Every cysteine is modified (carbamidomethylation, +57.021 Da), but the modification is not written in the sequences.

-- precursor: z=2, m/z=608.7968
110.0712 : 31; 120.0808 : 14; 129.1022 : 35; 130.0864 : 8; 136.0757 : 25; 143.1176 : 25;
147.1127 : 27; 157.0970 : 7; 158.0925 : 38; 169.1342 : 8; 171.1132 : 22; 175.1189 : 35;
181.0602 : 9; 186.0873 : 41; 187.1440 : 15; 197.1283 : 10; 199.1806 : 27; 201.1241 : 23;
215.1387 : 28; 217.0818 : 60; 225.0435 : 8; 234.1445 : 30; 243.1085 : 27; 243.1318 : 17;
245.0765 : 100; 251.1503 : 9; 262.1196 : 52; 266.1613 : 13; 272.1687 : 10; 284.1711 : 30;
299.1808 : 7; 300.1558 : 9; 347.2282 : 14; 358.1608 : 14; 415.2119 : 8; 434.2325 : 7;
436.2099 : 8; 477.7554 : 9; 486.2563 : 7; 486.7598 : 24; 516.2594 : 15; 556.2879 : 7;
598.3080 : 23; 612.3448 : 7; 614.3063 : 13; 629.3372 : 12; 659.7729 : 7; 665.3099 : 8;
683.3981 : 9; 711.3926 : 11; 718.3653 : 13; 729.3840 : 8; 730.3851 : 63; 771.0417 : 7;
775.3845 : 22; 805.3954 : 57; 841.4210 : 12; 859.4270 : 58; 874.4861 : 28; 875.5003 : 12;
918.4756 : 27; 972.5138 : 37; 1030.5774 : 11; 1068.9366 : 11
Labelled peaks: 147.1127 -> y1, 284.1711 -> y2, 415.2119 -> y3, 516.2594 -> y4, 629.3372 -> y5, 730.3851 -> y6, 859.4270 -> y7, 972.5138 -> y8, 486.7598 -> y8^2, 245.0765 -> b2, 358.1608 -> b3, 129.1022 -> y1-H2O, 130.0864 -> y1-NH3, 266.1613 -> y2-H2O, 841.4210 -> y7-H2O, 477.7554 -> y8-H2O^2, 217.0818 -> a2, 110.0712 -> Imm-H
Leading candidate: DELETITMHK [99%]
Modifications: none
Formula: C51H85N13O19S
Protein match: UDP-glucose:glycoprotein glucosyltransferase 1 (UGGT1, Q9NYU2)
Protein positions: 649-658
Taxon: Homo sapiens
Order taken from the database: D1-E2

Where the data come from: Sample from Homo sapiens. Frag. method: HCD.